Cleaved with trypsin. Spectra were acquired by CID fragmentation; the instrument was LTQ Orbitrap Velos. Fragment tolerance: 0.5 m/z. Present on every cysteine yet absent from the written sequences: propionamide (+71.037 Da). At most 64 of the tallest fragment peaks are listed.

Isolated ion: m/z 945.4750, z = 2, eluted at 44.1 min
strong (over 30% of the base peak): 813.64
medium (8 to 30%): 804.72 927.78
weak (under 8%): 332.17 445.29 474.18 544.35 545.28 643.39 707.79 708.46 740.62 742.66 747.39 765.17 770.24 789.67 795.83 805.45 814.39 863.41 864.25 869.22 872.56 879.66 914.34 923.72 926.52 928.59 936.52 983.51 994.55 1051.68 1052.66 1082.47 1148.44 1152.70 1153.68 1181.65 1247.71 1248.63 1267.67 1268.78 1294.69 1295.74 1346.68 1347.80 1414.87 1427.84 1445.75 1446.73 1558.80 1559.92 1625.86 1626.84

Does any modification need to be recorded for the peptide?
No modification to report.

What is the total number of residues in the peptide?
Number of residues: 17.

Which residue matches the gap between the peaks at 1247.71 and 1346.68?
Peak-to-peak difference 98.97; matches valine (V), residue mass 99.07.

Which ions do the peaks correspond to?
813.64 y15 2+, 804.72 y15-H2O 2+, 1152.70 y11, 1267.67 y12, 1051.68 y10, 879.66 y8, 1346.68 b12, 544.35 y5, 1445.75 b13, 1153.68 y11 isotope, 643.39 y6, 445.29 y4, 1558.80 b14, 1247.71 b11, 1268.78 y12 isotope, 1559.92 b14 isotope, 1347.80 b12 isotope, 1446.73 b13 isotope, 1052.66 y10 isotope, 1248.63 b11 isotope, 545.28 y5 isotope

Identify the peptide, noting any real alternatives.
YTPNFDTGDHVVVINAK - firm

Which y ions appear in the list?
y4, y5, y6, y8, y10, y11, y12 and y15.

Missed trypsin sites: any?
No.

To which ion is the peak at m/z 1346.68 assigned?
m/z 1346.68 is assigned as b12, that is, the first 12 residues (YTPNFDTGDHVV), charge 1+.

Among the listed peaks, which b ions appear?
b11, b12, b13 and b14.